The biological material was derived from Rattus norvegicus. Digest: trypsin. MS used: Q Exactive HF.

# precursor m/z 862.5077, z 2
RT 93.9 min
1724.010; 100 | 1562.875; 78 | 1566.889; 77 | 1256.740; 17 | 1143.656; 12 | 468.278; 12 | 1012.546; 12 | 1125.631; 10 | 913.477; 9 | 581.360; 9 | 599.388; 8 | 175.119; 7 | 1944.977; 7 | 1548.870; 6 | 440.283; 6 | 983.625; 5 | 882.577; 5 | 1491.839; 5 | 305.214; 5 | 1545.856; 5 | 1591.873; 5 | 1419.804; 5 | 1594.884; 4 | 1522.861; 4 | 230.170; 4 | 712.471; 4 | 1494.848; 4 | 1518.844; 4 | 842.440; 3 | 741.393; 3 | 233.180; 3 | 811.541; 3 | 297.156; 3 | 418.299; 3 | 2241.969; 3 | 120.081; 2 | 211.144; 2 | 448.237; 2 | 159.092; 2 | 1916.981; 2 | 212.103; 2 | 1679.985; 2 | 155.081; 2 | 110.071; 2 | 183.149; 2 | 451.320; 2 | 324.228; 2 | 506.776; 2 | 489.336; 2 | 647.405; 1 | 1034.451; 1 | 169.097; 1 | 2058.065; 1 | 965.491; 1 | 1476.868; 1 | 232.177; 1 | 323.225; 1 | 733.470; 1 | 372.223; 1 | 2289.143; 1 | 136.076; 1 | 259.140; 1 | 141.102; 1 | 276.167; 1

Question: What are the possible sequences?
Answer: (+304.21)-YLC(+57.02)TAVLPLLTR
Chance of being right: 0.99
Competing matches: none

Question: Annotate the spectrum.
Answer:
y1: 175.119
y2: 276.167
y5: 599.388
y6: 712.471
y7: 811.541
y8: 882.577
y9: 983.625
y10: 1143.656
y11: 1256.740
b1: 468.278
b2: 581.360
b3: 741.393
b4: 842.440
b5: 913.477
b6: 1012.546
b7: 1125.631
y2-NH3: 259.140
y3-NH3: 372.223
a1: 440.283
precursor: 1724.010
LPL internal: 324.228
imm. Y: 136.076
cleaved tag: 305.214